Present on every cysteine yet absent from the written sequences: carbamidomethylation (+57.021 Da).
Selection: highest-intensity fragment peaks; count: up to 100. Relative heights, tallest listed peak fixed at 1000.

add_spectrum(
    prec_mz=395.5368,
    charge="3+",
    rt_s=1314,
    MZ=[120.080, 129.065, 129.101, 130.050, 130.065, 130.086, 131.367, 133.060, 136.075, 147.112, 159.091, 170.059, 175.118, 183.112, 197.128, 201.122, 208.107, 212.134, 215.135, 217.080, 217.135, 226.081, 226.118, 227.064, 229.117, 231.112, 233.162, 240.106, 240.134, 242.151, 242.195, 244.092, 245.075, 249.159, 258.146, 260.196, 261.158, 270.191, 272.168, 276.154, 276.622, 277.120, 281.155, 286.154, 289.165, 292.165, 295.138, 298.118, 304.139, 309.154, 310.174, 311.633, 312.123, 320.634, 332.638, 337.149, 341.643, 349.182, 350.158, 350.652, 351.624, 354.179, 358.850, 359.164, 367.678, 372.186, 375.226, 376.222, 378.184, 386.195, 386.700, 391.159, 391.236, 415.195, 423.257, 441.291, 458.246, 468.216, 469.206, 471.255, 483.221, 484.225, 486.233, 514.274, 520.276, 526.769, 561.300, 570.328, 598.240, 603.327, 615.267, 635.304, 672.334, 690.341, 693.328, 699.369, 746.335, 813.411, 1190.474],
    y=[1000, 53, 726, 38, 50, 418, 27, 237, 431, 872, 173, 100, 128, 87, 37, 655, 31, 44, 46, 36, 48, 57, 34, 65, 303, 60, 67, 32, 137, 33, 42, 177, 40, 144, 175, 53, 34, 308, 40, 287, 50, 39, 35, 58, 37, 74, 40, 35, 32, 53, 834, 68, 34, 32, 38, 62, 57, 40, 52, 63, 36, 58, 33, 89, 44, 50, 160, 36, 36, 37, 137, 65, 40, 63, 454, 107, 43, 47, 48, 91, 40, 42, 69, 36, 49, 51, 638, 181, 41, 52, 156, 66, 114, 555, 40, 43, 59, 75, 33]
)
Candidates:
* DQKNEFIYK (firm)
Mods: none | Calculated mass: 1183.5873 Da | Precursor mass error: +1.0 ppm | Explained intensity: 48% | Bond coverage: 7 of 8 | Protein: DNA replication licensing factor mcm-6 (mcm-6, P34647) | Protein positions: 33-41
Peak annotations:
mz,ion
120.080,immonium F
129.101,y1-H2O
130.086,y1-NH3
136.075,immonium Y
147.112,y1
212.134,y3++
226.081,b2-H2O
227.064,b2-NH3
233.162,internal FI-CO
244.092,b2
261.158,internal FI
292.165,y2-H2O
310.174,y2
354.179,b3-H2O
372.186,b3
391.159,internal NEF
423.257,y3
468.216,b4-H2O
469.206,b4-NH3
471.255,y7++
486.233,b4
526.769,y8-NH3++
570.328,y4
598.240,b5-NH3
615.267,b5
699.369,y5
813.411,y6

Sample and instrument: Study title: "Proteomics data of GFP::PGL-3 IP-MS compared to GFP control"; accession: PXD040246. Sampled organism(s): Caenorhabditis elegans. Sample conditions: material: embryos; treatment: heat stress (26 °C); extract: GFP-Trap immunoprecipitation. Digestion was done with trypsin. Instrument: Orbitrap Exploris 480; fragmentation: HCD.